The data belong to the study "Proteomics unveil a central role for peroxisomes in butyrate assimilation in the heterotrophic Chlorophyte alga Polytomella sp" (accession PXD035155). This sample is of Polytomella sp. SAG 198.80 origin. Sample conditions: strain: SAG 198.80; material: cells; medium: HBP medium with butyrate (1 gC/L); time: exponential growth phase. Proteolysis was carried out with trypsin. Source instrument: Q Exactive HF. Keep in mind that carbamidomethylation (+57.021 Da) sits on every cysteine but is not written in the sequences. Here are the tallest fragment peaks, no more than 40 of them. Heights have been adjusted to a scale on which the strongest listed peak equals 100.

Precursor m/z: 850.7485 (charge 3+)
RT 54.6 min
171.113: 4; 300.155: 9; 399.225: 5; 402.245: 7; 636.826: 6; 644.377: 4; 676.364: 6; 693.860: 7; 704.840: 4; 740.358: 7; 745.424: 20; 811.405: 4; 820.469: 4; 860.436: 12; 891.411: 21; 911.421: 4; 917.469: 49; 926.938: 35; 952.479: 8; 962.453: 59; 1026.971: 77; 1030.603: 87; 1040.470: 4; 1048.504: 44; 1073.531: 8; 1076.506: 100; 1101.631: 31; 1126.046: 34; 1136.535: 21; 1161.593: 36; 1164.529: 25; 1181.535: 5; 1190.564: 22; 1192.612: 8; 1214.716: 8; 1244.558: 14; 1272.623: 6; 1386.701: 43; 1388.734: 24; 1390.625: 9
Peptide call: none found